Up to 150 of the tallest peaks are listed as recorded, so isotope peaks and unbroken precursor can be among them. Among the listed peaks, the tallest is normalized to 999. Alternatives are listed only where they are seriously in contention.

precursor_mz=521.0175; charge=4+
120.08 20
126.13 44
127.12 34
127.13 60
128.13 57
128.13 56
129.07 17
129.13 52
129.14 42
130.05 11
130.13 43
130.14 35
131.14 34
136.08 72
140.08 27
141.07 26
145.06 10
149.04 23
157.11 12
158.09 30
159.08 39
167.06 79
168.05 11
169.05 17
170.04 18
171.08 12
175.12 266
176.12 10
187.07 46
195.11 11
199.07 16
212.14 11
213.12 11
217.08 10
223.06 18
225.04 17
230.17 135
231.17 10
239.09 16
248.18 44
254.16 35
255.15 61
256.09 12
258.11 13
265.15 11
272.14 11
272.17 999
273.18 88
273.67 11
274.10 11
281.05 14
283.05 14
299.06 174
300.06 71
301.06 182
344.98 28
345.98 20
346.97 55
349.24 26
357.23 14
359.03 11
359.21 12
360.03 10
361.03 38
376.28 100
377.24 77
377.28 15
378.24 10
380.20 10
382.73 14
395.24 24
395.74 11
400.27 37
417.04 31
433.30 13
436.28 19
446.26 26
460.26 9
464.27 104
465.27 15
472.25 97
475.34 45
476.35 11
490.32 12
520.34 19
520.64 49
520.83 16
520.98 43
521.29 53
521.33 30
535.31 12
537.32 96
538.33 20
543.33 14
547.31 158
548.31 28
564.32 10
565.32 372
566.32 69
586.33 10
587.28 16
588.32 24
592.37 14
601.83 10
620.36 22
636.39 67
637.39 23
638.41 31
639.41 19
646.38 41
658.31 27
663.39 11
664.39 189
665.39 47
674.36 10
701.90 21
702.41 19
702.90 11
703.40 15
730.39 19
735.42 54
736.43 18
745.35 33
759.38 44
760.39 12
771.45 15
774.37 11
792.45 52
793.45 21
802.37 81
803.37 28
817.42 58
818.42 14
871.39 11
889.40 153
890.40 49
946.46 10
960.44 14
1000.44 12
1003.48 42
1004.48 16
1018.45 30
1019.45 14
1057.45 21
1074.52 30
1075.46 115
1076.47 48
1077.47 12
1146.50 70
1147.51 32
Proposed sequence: (tmt)-FSTVAGESGSADTVRDPR 90%
Chemical formula: C84[13C]4H142N25[15N]O32 | Backbone bonds with an ion: 8 of 17 | Measured neutral mass: 2080.041 Da | Residues the ladder does not order: E7-D16
Labelled peaks: y2 = 272.17, b3 = 565.32, y1 = 175.12, b4 = 664.39, b3-H2O = 547.31, whole tag = 230.17, b2 = 464.27, DTVR internal = 472.25, a3 = 537.32, y2 iso1 = 273.18, b1 = 377.24, b3 iso1 = 566.32, a4 = 636.39, y2-NH3 = 255.15, reporter ion = 127.13, reporter ion = 128.13, reporter ion = 128.13, b5 = 735.42, reporter ion = 129.13, b6 = 792.45, b4 iso1 = 665.39, GE internal = 187.07, reporter ion = 126.13, reporter ion = 130.13, reporter ion = 129.14, b4-H2O = 646.38, SA internal = 159.08, y2-H2O = 254.16, reporter ion = 130.14, reporter ion = 127.12, reporter ion = 131.14, y1-NH3 = 158.09, b3-H2O iso1 = 548.31, SA-H2O internal = 141.07, b2-H2O = 446.26, a1 = 349.24, a4 iso1 = 637.39, b6 iso1 = 793.45, a3 iso1 = 538.33, imm(F) = 120.08, a2 = 436.28, b5 iso1 = 736.43, AG internal = 129.07, ES-H2O internal = 199.07, b2 iso1 = 465.27, TVR internal = 357.23, AGE internal = 258.11, y1-H2O = 157.11, GES-H2O internal = 256.09, GES internal = 274.10, whole tag iso1 = 231.17, SG internal = 145.06, b1 iso1 = 378.24, ES internal = 217.08, y1 iso1 = 176.12

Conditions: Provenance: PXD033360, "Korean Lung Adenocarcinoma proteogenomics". Material from Homo sapiens was analysed. Conditions of this sample: material: lung tissue; clinical group: never-smoker lung adenocarcinoma without EGFR or ALK alteration; extract: tryptic peptides, high-pH reversed-phase fraction, global proteome; fraction: 11. The digestion used trypsin. The instrument in this experiment was Q Exactive; ions were fragmented by HCD.